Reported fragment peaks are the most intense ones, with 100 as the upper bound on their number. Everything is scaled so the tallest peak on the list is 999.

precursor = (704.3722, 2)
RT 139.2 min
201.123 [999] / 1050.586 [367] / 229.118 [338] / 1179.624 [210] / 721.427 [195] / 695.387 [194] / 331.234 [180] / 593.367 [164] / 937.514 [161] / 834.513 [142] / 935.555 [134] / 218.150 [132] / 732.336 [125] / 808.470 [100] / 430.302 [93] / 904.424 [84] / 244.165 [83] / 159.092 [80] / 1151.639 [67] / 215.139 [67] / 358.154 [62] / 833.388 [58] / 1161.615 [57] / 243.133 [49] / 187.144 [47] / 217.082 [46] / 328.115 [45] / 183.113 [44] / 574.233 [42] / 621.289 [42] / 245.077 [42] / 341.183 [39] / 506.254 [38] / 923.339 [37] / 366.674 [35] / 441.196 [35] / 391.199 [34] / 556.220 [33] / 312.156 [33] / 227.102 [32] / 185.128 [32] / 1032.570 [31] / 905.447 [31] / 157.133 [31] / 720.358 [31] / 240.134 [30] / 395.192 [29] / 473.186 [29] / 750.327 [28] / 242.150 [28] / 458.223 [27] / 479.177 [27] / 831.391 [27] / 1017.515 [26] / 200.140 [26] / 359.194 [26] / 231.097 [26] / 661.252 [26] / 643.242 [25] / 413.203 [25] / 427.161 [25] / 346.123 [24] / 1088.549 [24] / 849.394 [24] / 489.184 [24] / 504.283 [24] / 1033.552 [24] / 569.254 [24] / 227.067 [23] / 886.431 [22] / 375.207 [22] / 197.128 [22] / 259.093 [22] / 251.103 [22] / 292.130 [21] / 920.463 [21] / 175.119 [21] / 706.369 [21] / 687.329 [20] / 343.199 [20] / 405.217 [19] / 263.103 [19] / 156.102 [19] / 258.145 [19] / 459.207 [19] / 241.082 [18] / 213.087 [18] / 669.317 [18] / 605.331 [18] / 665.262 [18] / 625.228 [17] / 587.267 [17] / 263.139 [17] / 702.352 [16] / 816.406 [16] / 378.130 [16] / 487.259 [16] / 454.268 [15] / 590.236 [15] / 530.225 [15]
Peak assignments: 218.15 = y2 +AK | 331.23 = y3 +L | 430.30 = y4 +V | 593.37 = y5 +Y | 721.43 = y6 +Q | 834.51 = y7 +L | 935.56 = y8 +T | 1050.59 = y9 +D | 1179.62 = y10 +E | 229.12 = b2 +DL | 358.15 = b3 +E | 473.19 = b4 +D | 574.23 = b5 +T | 687.33 = b6 +L | 200.14 = y2-H2O | 1032.57 = y9-H2O | 1033.55 = y9-NH3 | 1161.62 = y10-H2O | 556.22 = b5-H2O | 669.32 = b6-H2O | 201.12 = a2 | 157.13 = int. LA-CO | 185.13 = int. LA | 187.14 = int. TL-CO | 197.13 = int. TL-H2O | 215.14 = int. TL | 217.08 = int. DT | 227.07 = int. ED-H2O | 242.15 = int. LQ | 243.13 = int. LE | 245.08 = int. ED | 263.14 = int. YV | 292.13 = int. QY | 328.12 = int. EDT-H2O | 343.20 = int. TLQ | 346.12 = int. EDT | 391.20 = int. QYV | 458.22 = int. DTLQ | 459.21 = int. LEDT | 504.28 = int. LQYV
Putative peptide: DLEDTLQYVLAK
Match probability: 99%
Runners-up: none found
Mods: none
Precursor mass error: +0.4 ppm
Intensity explained: 64%
Cleavages seen: 9 of 11
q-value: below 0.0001
Taxon: Aquifex aeolicus
Precursor neutral mass: 1406.730 Da
Likely also present: EEWTDFDVAIATPEMMPK (3+, m/z 703.99): 244.17 = y2 | 259.09 = b2 | 375.21 = y3 | 833.39 = y7 | 904.42 = y8 | 923.34 = b7 | 1017.52 = y9 | 1088.55 = y10

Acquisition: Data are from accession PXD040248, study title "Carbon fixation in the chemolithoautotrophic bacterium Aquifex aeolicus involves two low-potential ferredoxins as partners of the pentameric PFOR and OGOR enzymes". The origin of the sample is Aquifex aeolicus. Protease: trypsin. Acquisition details: instrument Q Exactive, fragmentation HCD.